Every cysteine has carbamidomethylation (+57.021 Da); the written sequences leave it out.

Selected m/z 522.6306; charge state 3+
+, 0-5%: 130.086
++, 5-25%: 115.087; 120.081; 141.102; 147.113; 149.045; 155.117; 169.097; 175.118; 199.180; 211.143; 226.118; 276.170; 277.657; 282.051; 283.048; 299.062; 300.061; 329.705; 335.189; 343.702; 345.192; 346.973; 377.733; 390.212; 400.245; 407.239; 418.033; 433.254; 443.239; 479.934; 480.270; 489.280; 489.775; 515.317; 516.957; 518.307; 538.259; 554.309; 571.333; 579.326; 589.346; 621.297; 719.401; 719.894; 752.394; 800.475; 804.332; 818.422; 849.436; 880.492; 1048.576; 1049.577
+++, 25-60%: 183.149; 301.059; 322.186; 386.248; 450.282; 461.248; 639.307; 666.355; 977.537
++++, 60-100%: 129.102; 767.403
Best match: KGGFKAPITSEFRK (99%)
Chemical formula: C72H116N20O19
Calculated mass: 1564.8726 Da
Error: -1.7 ppm
Matched intensity: 56%
Bonds covered: 10 of 13
Protein match: AMMECR1-like protein (AMMECR1L, Q6DCA0)
Residues: 255-268
Taxon: Homo sapiens
Residues whose order the peaks leave open: G2-F4, F12-R13
Peaks accounted for:
y1 147.113
y3 450.282
y4 579.326
y5 666.355
y6 767.403
y7 880.492
y8 977.537
y9 1048.576
y13(2+) 719.401
y13(3+) 479.934
b4 390.212
b5 518.307
b6 589.346
b7(2+) 343.702
b8(2+) 400.245
y1-H2O 129.102
y1-NH3 130.086
y3-NH3 433.254
y8-H2O(2+) 480.270
b2-NH3 169.097
b3-NH3 226.118
b6-H2O 571.333
b7-NH3(2+) 335.189
prec-NH3(3+) 516.957
PI-CO internal 183.149
PI internal 211.143
FK internal 276.170
imm F 120.081
y9 M+1 1049.577

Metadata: In terms of species, the sample is from Homo sapiens. Protease for the digest: trypsin. Note that fragmentation was by HCD.